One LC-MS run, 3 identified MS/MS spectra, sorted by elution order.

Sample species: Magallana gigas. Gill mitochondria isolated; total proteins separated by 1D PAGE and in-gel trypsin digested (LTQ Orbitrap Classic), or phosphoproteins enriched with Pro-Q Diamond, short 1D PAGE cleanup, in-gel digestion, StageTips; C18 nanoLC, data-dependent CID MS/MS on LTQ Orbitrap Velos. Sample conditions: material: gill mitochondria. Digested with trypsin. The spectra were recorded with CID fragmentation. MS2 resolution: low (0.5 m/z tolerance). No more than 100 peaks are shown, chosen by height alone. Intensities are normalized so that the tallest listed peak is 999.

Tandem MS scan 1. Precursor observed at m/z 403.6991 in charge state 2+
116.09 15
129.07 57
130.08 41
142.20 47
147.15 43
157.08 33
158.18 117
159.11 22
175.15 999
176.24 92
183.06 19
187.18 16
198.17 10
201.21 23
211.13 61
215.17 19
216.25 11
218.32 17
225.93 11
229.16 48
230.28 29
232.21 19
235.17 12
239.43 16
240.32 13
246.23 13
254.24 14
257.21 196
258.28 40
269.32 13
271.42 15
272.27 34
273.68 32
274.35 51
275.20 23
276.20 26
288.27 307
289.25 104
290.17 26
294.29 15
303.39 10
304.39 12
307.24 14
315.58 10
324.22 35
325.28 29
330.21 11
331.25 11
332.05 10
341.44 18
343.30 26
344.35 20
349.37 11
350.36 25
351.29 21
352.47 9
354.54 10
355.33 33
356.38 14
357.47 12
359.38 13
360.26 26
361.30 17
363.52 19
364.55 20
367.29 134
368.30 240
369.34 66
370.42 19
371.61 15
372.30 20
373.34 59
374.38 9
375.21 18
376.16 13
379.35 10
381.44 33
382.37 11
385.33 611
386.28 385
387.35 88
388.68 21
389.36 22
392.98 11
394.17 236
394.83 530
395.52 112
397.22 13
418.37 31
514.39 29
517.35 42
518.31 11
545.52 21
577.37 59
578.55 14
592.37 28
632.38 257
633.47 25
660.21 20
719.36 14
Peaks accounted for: 289.25 y3 +AAK, 418.37 y4 +E, 517.35 y5 +V, 632.38 y6 +D, 360.26 y7 2+ +S, 175.15 b2 +SS, 290.17 b3 +D, 389.36 b4 +V, 157.08 b2-H2O, 394.83 parent-H2O 2+, 395.52 parent-NH3 2+, 633.47 y6 13C
Ranked matches:
1. SSDVEAAK - confident

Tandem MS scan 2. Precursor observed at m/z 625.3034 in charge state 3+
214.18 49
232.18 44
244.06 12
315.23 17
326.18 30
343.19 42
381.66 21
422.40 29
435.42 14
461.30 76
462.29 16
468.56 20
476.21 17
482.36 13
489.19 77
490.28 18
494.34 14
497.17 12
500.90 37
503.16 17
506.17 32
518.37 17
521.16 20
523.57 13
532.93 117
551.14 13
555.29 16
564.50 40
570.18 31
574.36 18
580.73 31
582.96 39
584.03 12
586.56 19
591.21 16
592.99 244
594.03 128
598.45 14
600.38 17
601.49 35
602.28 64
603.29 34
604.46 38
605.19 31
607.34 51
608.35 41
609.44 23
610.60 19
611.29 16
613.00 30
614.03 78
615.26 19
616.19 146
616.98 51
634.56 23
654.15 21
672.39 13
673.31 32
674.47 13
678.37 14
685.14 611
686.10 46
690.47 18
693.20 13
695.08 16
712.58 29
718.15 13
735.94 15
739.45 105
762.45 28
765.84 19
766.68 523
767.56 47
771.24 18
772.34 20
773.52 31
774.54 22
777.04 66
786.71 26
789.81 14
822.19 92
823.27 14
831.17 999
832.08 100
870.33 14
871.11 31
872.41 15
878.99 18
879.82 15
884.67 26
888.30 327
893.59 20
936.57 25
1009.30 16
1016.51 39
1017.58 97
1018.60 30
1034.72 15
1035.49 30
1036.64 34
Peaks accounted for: 762.45 y7, 564.50 y10 2+ +SYD, 592.99 y11 2+ +G, 685.14 y13 2+ +IA, 766.68 y14 2+ +Y, 831.17 y15 2+ +E, 888.30 y16 2+ +N, 214.18 b2 +VN, 343.19 b3 +E, 506.17 b4 +Y, 616.19 y6-H2O, 822.19 y15-H2O 2+, 326.18 b3-NH3, 489.19 b4-NH3, 602.28 b5-NH3, 673.31 b6-NH3, 490.28 b4-NH3 13C, 603.29 b5-NH3 13C, 674.47 b6-NH3 13C
Ranked matches:
1. VNEYIAGSYDKPDGFAK - confident

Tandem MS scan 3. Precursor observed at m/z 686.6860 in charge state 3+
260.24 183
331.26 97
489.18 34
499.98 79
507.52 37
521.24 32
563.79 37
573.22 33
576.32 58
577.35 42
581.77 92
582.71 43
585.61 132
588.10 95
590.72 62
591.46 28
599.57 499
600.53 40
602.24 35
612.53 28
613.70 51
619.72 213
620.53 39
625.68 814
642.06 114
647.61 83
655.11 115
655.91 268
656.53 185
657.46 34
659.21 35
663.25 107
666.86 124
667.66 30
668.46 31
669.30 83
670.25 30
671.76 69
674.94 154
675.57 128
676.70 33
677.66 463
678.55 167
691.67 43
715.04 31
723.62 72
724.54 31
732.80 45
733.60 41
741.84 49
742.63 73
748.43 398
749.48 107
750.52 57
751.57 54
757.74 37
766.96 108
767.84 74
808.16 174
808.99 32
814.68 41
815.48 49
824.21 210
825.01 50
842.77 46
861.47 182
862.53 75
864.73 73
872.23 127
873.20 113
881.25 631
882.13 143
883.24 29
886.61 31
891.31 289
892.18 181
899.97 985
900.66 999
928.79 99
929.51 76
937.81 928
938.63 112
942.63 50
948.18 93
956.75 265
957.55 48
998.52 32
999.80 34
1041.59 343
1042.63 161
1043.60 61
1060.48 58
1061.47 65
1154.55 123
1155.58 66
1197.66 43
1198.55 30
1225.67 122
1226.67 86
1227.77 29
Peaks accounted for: 260.24 y2 +LK, 576.32 y5 +SND, 677.66 y6 +T, 748.43 y7 +A, 861.47 y8 +L, 998.52 y9 +H, 499.98 y9 2+, 655.11 y11 2+ +FY, 723.62 y12 2+ +H, 766.96 y13 2+ +S, 824.21 y14 2+ +N, 881.25 y15 2+ +N, 937.81 y16 2+ +L, 625.68 y16 3+, 663.25 y17 3+ +L, 1060.48 b9, 1197.66 b10 +H, 599.57 b10 2+, 655.91 b11 2+ +L, 899.97 b16 2+, 956.75 b17 2+ +L, 581.77 y10 2+ or y15-H2O 3+, 678.55 y6 13C, 749.48 y7 13C, 862.53 y8 13C, 1198.55 b10 13C
Ranked matches:
1. ALLNNSHFYHLATSNDLK - confident